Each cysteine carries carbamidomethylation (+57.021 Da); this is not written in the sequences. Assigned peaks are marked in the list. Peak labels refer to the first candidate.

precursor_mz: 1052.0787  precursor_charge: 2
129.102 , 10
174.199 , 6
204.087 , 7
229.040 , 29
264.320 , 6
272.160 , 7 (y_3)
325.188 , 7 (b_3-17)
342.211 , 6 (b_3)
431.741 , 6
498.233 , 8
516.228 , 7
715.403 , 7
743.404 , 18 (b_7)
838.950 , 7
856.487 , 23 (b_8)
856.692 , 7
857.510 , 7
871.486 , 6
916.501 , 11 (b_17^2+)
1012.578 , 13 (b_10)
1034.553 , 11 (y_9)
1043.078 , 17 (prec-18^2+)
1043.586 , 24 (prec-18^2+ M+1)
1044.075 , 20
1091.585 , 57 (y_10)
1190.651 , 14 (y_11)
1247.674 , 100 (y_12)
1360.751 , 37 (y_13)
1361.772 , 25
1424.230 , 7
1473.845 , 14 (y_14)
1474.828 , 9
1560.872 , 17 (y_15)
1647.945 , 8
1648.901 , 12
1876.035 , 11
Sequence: KVNNSSLIGVGYTQTLRPGV (99%)
Molecular formula: C92H155N27O29
Intensity explained: 65%
Backbone bonds with an ion: 9 of 19
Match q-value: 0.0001
Source protein: Non-selective voltage-gated ion channel VDAC2 (VDAC2, P45880)
Position in protein: 247-266
Precursor neutral mass: 2102.143 Da

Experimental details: Derived from Homo sapiens. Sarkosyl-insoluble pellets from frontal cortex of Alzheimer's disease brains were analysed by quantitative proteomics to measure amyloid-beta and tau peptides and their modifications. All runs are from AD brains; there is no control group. Conditions of this sample: material: frontal cortex; clinical group: Alzheimer's disease. The digest was prepared with Lys-N. Spectra were acquired by HCD fragmentation; the instrument was Orbitrap Eclipse.